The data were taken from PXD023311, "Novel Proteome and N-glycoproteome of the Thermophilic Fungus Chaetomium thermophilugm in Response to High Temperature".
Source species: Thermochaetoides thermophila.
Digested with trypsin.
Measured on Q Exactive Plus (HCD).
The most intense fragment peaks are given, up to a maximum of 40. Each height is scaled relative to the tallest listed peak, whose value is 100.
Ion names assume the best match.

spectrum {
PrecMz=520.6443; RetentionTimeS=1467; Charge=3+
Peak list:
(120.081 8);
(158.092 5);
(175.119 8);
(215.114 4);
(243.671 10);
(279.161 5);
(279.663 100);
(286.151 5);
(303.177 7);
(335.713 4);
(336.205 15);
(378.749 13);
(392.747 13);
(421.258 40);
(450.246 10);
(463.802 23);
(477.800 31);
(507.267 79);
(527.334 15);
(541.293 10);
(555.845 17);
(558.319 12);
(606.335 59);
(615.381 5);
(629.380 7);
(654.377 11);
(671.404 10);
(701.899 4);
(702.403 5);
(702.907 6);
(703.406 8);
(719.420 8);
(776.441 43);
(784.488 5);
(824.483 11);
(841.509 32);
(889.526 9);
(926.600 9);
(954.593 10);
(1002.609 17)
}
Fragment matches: 175.119 y1, 303.177 y3, 450.246 y4, 507.267 y5, 606.335 y6, 719.420 y7, 776.441 y8, 889.526 y9, 1002.609 y10, 558.319 b3, 279.663 b3++, 671.404 b4, 336.205 b4++, 784.488 b5, 392.747 b5++, 841.509 b6, 421.258 b6++, 954.593 b7, 477.800 b7++, 527.334 b8++, 555.845 b9++, 629.380 b10++, 158.092 y1-NH3, 215.114 y2-NH3, 286.151 y3-NH3, 541.293 b3-NH3, 654.377 b4-NH3, 824.483 b6-NH3, 926.600 a7, 120.081 imm(F)
ID: (tmt)-RGDIIGIVGFAGR (0.99)
PTMs: a TMT 6/10/11-plex tag on the N-terminus
Molecular formula: C67[13C]4H119N20[15N]O18
Monoisotopic mass: 1558.9147 Da
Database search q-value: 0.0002
Organism: Chaetomium thermophilum
Order taken from the database: R1-D3, A11-G12